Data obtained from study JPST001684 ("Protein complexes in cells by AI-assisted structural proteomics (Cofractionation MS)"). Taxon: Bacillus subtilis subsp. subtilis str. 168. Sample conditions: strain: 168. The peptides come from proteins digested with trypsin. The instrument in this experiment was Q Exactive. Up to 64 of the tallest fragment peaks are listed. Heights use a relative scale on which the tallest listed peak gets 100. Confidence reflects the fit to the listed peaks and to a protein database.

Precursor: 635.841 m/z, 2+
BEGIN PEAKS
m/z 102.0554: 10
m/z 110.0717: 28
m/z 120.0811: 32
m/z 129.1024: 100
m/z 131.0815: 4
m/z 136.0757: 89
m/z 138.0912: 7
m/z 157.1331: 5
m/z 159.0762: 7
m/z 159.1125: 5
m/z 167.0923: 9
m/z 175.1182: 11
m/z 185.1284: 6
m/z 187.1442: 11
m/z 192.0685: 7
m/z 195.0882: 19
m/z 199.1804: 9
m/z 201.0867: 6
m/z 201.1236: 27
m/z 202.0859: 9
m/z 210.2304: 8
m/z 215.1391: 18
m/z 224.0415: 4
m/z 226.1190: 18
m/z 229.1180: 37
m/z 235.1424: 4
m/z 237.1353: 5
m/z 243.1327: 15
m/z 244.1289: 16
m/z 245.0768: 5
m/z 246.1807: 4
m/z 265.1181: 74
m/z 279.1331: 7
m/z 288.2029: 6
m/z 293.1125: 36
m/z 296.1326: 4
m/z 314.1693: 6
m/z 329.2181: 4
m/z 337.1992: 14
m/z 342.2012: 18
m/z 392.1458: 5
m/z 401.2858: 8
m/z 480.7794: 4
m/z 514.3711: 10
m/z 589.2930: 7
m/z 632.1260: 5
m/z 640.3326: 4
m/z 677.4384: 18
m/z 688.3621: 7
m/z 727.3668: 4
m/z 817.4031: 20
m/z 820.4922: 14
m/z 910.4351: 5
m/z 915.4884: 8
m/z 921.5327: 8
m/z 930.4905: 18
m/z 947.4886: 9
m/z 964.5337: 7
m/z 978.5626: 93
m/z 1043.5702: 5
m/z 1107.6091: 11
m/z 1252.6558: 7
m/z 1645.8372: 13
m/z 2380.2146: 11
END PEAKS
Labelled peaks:
175.1182 → y_1 +R
288.2029 → y_2 +L
401.2858 → y_3 +I
514.3711 → y_4 +L
677.4384 → y_5 +Y
820.4922 → y_6 +E(+14.02)
921.5327 → y_7 +T
978.5626 → y_8 +G
1107.6091 → y_9 +E
293.1125 → b_2 +YE
480.7794 → y_8-H2O 2+
265.1181 → a_2
102.0554 → imm E
136.0757 → imm Y
Matches:
  YEGTE(+14.02)YLILR (probable, 90%)
Molecular formula: C59H91N13O18; Theoretical neutral mass: 1269.6605 Da; Share of listed intensity explained: 39%; Backbone bonds with an ion: 9 of 9; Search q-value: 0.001; Protein match: Co-chaperonin GroES (groES, P28599); Protein's organism: Bacillus subtilis; Measured neutral mass: 1269.667 Da; Order not fixed by the main ion series: none